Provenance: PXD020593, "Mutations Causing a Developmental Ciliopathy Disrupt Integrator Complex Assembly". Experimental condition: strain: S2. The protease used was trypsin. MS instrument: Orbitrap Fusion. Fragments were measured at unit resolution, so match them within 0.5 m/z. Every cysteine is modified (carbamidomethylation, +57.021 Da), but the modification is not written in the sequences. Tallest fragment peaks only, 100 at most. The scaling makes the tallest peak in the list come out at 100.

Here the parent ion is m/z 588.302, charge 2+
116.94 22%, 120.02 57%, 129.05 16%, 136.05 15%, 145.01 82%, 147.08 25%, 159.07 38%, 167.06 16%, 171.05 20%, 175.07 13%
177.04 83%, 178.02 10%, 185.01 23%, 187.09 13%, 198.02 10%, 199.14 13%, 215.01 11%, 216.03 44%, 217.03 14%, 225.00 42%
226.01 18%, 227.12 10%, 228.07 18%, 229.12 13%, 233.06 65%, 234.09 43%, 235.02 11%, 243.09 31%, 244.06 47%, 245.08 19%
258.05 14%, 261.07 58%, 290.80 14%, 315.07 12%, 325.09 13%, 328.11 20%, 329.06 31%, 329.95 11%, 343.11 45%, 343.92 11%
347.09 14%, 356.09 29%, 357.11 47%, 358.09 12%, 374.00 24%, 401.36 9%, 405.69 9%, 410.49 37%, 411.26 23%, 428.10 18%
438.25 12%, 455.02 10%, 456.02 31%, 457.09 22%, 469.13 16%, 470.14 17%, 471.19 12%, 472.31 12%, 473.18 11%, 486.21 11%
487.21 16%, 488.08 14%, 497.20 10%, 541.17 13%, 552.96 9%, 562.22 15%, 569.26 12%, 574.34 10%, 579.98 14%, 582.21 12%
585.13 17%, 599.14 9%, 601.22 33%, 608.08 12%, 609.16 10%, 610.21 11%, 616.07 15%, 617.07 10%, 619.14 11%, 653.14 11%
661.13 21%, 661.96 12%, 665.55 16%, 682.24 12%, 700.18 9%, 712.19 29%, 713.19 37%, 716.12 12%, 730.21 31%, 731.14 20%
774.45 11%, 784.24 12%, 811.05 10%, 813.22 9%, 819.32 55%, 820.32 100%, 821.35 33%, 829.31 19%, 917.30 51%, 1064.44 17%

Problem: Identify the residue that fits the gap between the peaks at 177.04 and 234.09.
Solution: gap=57.05; residue=glycine (G); residue mass=57.02

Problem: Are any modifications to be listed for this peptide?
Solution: No, nothing to report.

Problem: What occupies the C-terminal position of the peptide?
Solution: Alanine (A)

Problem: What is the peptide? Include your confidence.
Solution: EMILNEVLGSA - 99%

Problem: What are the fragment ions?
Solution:
y2: 177.04
y3: 234.09
y4: 347.09
b2: 261.07
b3: 374.00
b4: 487.21
b5: 601.22
b6: 730.21
b7: 829.31
b2-18: 243.09
b3-18: 356.09
b4-18: 469.13
a2: 233.06

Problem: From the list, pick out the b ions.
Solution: b2, b3, b4, b5, b6 and b7.